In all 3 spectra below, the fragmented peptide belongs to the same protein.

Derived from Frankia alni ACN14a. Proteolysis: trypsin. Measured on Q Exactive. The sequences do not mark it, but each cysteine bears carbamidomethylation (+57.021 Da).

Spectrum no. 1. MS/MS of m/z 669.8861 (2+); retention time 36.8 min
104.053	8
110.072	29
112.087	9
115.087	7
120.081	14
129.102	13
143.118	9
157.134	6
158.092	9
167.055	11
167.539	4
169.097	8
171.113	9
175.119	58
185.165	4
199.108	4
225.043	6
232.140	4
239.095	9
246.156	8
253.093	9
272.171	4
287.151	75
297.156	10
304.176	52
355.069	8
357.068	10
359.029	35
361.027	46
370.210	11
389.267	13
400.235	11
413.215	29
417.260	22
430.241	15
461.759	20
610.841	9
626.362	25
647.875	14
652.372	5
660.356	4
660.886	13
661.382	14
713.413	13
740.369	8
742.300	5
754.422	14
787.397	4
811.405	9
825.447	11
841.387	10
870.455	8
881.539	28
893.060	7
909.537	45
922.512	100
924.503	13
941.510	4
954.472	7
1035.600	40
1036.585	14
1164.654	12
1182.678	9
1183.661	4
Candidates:
1. FRIPAGAPVPTGR (0.99)
Peak identities: 112.087 Imm-R-NH3, 120.081 Imm-F, 158.092 y1-NH3, 169.097 int. PA, 171.113 int. PT-CO, 175.119 y1, 199.108 int. PT, 232.140 y2, 287.151 b2-NH3, 297.156 int. PAGA, 304.176 b2, 389.267 a3, 400.235 b3-NH3, 413.215 y4-NH3, 417.260 b3, 430.241 y4, 461.759 y10++, 626.362 y6, 660.886 precursor-H2O++, 661.382 precursor-NH3++, 713.413 b7, 754.422 y8, 825.447 y9, 881.539 a9, 909.537 b9, 922.512 y10, 1035.600 y11, 1164.654 b12

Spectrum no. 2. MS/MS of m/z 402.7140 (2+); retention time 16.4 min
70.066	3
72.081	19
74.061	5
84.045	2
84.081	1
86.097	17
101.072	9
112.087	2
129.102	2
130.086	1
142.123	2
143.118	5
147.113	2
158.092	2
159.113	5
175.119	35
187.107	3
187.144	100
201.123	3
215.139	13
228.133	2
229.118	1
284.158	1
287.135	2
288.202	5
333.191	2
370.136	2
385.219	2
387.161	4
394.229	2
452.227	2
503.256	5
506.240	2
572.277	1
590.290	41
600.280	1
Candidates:
1. TLSVNDR (0.95)
Peak identities: 72.081 Imm-V, 74.061 a1, 86.097 Imm-L/I, 112.087 Imm-R-NH3, 158.092 y1-NH3, 159.113 int. SV-CO, 175.119 y1, 187.107 int. SV, 187.144 a2, 201.123 int. LS, 215.139 b2, 284.158 b3-H2O, 287.135 y5-NH3++, 387.161 y3-NH3, 503.256 y4, 572.277 y5-H2O, 590.290 y5

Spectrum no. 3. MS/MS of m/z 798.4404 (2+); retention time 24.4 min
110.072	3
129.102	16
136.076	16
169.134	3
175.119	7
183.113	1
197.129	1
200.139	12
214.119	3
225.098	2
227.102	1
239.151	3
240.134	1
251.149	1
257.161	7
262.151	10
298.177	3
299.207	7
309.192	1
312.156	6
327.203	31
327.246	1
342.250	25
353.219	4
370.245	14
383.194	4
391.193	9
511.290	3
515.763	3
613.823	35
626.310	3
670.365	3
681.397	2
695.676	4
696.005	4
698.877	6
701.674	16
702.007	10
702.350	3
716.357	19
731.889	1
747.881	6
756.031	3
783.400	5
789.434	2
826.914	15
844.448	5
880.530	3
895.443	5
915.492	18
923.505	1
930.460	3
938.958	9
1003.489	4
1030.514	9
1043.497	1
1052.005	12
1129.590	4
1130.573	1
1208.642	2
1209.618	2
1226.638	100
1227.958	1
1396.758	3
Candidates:
1. AKGIPVDAKPLDESR (0.99)
Peak identities: 169.134 int. PV-CO, 175.119 y1, 183.113 b2-NH3, 197.129 int. PV, 200.139 b2, 239.151 b3-H2O, 240.134 b3-NH3, 257.161 b3, 262.151 y2, 299.207 int. KGI, 312.156 int. PVD, 342.250 a4, 353.219 b4-NH3, 370.245 b4, 383.194 int. PVDA, 391.193 y3, 511.290 int. PVDAK, 515.763 y9++, 613.823 y11++, 670.365 y12++, 681.397 b7, 698.877 y13++, 716.357 y6, 789.434 precursor-H2O++, 844.448 y7, 880.530 b9, 915.492 y8, 1030.514 y9, 1129.590 y10, 1209.618 y11-NH3, 1226.638 y11

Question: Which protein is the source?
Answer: NADH-quinone oxidoreductase subunit B (nuoB, Q0RRW7).

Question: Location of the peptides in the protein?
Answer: TLSVNDR (191-197), FRIPAGAPVPTGR (200-212), AKGIPVDAKPLDESR (236-250).

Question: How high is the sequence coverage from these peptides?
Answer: Covered: 35 of 281 residues = 12%.